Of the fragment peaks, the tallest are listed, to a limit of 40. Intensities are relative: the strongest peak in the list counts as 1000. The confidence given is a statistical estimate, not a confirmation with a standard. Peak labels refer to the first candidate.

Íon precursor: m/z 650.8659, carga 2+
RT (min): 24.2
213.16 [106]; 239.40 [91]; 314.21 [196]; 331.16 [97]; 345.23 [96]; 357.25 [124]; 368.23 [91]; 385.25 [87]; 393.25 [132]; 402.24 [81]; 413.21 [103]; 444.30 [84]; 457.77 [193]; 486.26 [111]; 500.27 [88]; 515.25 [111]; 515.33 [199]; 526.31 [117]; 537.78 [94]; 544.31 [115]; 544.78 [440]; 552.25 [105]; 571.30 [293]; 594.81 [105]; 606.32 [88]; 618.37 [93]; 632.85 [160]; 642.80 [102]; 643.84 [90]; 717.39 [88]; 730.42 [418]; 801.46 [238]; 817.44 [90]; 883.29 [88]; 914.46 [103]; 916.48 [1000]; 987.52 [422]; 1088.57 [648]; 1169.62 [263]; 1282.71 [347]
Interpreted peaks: 444.30 is y4; 515.33 is y5; 730.42 is y7; 801.46 is y8; 916.48 is y9; 987.52 is y10; 1088.57 is y11; 544.78 is y11^2+; 213.16 is b2; 314.21 is b3; 385.25 is b4; 500.27 is b5; 571.30 is b6; 1169.62 is y12-H2O; 357.25 is a4
Possible peptides:
1) LVTAN[+0.9840]ASQAVAVR (99%)
PTMs: deamidation on N5 | Molecular formula: C55H97N17O19 | Monoisotopic mass: 1299.7147 Da | Error: +2.0 ppm | Share of listed intensity explained: 61% | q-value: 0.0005 | Protein match: Uncharacterized protein (BruAb1_1666, Q57BJ9) | Protein positions: 38-50 | Protein's organism: Brucella abortus | Order not shown by the fragments: L1-V2, S7-Q8, V10-R13

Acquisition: Species sampled: Brucella abortus. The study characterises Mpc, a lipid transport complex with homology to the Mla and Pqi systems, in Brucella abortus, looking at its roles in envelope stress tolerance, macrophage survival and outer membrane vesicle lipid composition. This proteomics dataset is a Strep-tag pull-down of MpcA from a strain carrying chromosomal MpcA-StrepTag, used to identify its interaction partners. Recorded for this sample: material: cell lysate; extract: Strep-tag affinity pull-down of MpcA (MagStrep XT beads). Protein digestion was performed with trypsin. Acquisition instrument: timsTOF Pro.